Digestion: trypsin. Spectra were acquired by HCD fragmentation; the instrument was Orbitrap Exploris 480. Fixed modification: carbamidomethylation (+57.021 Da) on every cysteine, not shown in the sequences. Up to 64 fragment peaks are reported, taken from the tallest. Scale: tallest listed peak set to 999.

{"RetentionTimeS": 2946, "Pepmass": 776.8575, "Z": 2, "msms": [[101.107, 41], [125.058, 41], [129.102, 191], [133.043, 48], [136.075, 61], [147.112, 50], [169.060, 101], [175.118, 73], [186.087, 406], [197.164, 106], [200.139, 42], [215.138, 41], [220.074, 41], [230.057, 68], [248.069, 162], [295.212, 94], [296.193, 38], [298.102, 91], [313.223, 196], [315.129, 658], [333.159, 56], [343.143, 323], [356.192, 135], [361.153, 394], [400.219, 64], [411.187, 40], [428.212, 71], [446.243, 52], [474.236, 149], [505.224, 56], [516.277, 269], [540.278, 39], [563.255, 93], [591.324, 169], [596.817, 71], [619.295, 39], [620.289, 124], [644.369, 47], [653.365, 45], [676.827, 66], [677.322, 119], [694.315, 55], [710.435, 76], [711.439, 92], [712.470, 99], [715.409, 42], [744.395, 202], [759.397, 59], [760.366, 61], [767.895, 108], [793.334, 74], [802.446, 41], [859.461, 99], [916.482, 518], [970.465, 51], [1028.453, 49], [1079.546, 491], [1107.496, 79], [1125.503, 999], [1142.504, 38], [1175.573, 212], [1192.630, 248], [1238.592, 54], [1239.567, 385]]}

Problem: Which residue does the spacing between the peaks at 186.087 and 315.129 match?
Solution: That is a gap of 129.042, so it matches glutamate (E) (residue mass 129.043).

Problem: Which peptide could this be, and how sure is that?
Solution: GQEIPSTYTAGN(deam)GEK, probability 90%

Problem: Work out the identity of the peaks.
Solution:
147.11,y1
505.22,y5
1028.45,y10
1125.50,y11
563.26,y11^2
1238.59,y12
186.09,b2
315.13,b3
428.21,b4
129.10,y1-H2O
1107.50,y11-H2O
169.06,b2-NH3
298.10,b3-NH3
411.19,b4-NH3
400.22,a4
101.11,immonium K
136.08,immonium Y

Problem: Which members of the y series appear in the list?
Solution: y1, y5, y10, y11 and y12.

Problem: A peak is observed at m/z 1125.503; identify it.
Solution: m/z 1125.503 is y11: the last 11 residues (PSTYTAGNGEK), charge 1+.

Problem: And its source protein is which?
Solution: Fibrobacter succinogenes major paralogous domain-containing protein (DWZ95_08185, A0A415NAK1, Bacteroides intestinalis), residues 507 to 521; it is shared, with other genes numbering 1.